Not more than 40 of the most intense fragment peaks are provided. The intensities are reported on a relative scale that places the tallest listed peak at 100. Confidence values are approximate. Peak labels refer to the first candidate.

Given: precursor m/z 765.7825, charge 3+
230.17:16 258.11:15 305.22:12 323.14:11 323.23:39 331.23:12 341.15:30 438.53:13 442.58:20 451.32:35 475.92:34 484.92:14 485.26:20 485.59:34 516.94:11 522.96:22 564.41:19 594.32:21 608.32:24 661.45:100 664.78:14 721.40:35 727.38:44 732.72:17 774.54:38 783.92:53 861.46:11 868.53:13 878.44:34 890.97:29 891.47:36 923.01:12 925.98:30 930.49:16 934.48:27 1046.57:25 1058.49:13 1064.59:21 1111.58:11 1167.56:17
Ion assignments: 331.23 y3(2+), 451.32 y1, 564.41 y2, 608.32 b3, 661.45 y3, 721.40 b4, 774.54 y4, 861.46 b5-NH3, 923.01 b14(2+), 1046.57 b7-H2O, 1064.59 b7
Suggested sequence: [TMTpro]-ESSIR[Deamidated]SVQETVLPIK[TMTpro] (90%)
Error: -3.7 ppm | Backbone bonds with an ion: 7 of 14 | Protein: Methyl-CpG-binding protein 2 (MECP2, P51608) | Protein positions: 290-304 | Order not shown by the fragments: E1-S3, R5-V7, Q8-V11

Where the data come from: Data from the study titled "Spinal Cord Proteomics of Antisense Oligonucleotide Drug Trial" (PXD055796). Source organism: Homo sapiens. Recorded for this sample: run type: fraction series; material: spinal cord tissue; extract: high-pH reversed-phase peptide fraction; fraction: 87. Digestion of the proteins employed trypsin. Fragment spectra were generated by HCD and measured on Orbitrap Astral.